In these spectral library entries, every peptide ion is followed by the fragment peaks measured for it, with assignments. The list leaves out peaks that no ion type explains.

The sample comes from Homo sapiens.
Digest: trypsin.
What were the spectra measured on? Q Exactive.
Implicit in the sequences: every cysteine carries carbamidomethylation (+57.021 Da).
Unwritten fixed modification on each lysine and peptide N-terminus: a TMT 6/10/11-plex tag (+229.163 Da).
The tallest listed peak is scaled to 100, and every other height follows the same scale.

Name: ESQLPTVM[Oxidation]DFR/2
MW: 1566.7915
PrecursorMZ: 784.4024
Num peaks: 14
175.119 19 y1
199.108 3 int PT
230.170 65 cleaved tag
322.187 100 y2
331.216 13 a1
359.212 23 b1
446.246 6 b2
546.306 5 a3
574.303 36 b3
659.393 13 a4
687.384 38 b4
817.419 17 y7-CH4SO
1145.597 6 y10-CH4SO
1182.620 13 b9-CH4SO
Reliability: 0.98

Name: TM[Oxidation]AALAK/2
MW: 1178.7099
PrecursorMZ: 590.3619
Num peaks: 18
230.170 100 cleaved tag
303.222 21 a1
331.217 16 b1
376.275 32 y1
414.254 10 b2-CH4SO
447.312 21 y2
478.251 2 b2
485.292 18 b3-CH4SO
549.288 2 b3
556.329 25 b4-CH4SO
560.396 14 y3
620.327 2 b4
631.434 10 y4
669.413 17 b5-CH4SO
702.470 10 y5
733.412 2 b5
740.451 8 b6-CH4SO
785.508 13 y6-CH4SO
Reliability: 0.99

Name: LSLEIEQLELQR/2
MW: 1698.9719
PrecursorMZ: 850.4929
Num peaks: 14
101.071 9 Q immonium
112.087 6 R-NH3 immonium
175.119 23 y1
230.170 100 cleaved tag
315.255 19 a1
416.262 19 y3
430.285 19 b2
672.411 46 b4
785.499 18 b5
786.451 16 y6
914.535 24 b6
1042.600 22 b7
1157.615 12 y9
1357.736 36 y11
Reliability: 0.99

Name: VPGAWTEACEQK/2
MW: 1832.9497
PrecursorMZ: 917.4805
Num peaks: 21
159.092 4 W immonium
226.119 10 int PGA
230.170 100 cleaved tag
301.243 28 a1
329.238 15 b1
376.275 11 y1
412.197 3 int PGAW
483.311 2 b3
487.307 2 y2-NH3
504.334 5 y2
526.355 1 a4
554.349 2 b4
633.379 3 y3
642.287 1 int PGAWTE
793.405 4 y4
841.474 1 b6
864.444 6 y5
975.477 1 y6-H2O
993.486 2 y6
1094.533 3 y7
1505.712 1 y11
Reliability: 0.99